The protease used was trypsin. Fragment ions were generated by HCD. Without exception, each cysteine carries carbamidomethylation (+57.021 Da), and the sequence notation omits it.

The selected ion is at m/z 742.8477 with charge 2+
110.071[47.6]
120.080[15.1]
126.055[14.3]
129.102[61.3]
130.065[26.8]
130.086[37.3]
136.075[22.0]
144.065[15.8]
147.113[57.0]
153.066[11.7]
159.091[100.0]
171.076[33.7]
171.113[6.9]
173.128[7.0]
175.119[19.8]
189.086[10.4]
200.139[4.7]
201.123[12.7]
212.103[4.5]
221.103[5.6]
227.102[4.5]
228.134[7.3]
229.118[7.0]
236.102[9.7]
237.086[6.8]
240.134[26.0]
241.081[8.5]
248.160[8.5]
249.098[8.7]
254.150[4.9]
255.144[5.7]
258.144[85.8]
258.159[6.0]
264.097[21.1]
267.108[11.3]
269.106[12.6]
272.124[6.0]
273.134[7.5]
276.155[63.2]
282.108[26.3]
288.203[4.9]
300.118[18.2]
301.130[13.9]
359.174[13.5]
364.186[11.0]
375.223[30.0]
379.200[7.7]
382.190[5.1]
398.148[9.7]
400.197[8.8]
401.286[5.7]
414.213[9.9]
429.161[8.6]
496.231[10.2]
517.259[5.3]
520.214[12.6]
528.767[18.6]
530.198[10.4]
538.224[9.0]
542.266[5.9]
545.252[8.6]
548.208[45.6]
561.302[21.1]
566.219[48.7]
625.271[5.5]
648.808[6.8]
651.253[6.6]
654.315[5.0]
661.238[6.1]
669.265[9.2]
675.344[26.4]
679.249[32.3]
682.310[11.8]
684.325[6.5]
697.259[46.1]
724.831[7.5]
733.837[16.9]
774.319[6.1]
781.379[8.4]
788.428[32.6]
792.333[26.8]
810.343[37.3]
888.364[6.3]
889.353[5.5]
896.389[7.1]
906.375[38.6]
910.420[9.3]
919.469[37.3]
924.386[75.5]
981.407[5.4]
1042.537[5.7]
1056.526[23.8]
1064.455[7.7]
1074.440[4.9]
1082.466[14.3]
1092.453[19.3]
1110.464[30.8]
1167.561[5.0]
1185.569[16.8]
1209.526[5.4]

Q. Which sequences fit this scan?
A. (+42.01)-EQEHMINWVEK
Posterior probability: 0.99

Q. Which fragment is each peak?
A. imm. W 159.09; y2-H2O 258.14; b7 924.39; y2 276.16; y1-H2O 129.10; y1 147.11; b4 566.22; imm. H 110.07; b5 697.26; b4-H2O 548.21; b7-H2O 906.38; b6 810.34; y7 919.47; y1-NH3 130.09; y6 788.43; b5-H2O 679.25; b8 1110.46; y3 375.22; b6-H2O 792.33; y5 675.34; b2-H2O 282.11; y8 1056.53; y4 561.30; b8-H2O 1092.45; y8++ 528.77; b2 300.12; parent-H2O++ 733.84; y9 1185.57; a1 144.07; a8 1082.47; internal-NW 301.13; internal-MIN 359.17; internal-VE-CO 201.12; internal-HM 269.11; internal-EH 267.11; internal-HMIN 496.23; internal-INW 414.21; internal-EHM 398.15; a5 669.27; a4 538.22; internal-NWV 400.20; internal-EH-H2O 249.10; b3 429.16; internal-MINW 545.25; internal-NW-CO 273.13; internal-IN 228.13; a7 896.39; internal-VE 229.12; y10-NH3++ 648.81; a2 272.12; b9 1209.53; internal-HMI 382.19; y9-H2O 1167.56; internal-IN-CO 200.14

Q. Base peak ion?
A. m/z 159.091 = imm. W; the immonium ion of tryptophan.

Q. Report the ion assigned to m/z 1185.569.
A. Assignment for m/z 1185.569: y9, i.e. the last 9 residues (EHMINWVEK), charge 1+.

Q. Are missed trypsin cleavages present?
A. No missed cleavages.

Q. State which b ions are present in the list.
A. b2, b3, b4, b5, b6, b7, b8 and b9.